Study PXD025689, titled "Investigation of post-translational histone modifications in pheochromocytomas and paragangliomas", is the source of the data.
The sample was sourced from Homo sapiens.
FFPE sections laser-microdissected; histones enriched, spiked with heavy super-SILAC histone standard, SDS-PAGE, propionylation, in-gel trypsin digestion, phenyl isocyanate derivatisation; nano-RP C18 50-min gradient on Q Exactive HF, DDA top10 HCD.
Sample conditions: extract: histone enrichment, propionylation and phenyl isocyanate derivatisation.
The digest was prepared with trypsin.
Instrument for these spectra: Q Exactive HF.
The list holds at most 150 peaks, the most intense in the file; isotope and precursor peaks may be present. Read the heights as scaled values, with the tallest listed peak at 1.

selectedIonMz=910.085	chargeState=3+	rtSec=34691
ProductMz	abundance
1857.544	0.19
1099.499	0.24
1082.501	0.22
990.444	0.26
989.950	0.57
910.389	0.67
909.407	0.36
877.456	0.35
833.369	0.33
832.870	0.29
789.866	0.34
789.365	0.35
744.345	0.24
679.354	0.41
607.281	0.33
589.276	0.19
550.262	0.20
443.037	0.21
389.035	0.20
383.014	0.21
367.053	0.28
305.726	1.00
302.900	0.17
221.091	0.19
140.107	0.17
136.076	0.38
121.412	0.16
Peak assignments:
607.281  y7
744.345  y8
550.262  y12^2+
789.365  y18^2+
832.870  y19^2+
989.950  y23^2+
221.091  b2
589.276  y7-H2O
1082.501  y12-NH3
136.076  imm. Y
789.866  y18^2+ isotope
833.369  y19^2+ isotope
990.444  y23^2+ isotope
Top candidate: YGSGGGSK[Propionyl]GGSISGGGYGSGGGK[Propionyl]HSSGGGSR [0.40]
Neutral mass: 2727.233 Da